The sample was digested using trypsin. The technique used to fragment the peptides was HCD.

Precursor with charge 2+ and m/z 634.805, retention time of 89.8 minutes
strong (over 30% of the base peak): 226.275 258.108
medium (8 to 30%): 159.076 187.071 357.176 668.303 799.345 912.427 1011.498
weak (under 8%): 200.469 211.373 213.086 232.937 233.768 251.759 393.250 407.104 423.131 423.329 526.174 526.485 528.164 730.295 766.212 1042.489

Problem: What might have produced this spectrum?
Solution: DAAVIMC(+57.02)DFVK, confident, 99%

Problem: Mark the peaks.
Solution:
- y3+, 393.250
- y5+, 668.303
- y6+, 799.345
- y7+, 912.427
- y8+, 1011.498
- b2+, 187.071
- b3+, 258.108
- b4+, 357.176
- a2+, 159.076
- int(MC(+57.02)D), 407.104
- int(C(+57.02)DF), 423.131

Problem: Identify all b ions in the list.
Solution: b2, b3 and b4.

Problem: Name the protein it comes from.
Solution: diaminopimelate decarboxylase (CHLRE_01g050100v5, A8HNC0, Chlamydomonas reinhardtii), residues 269 to 279.

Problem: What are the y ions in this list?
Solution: y3, y5, y6, y7 and y8.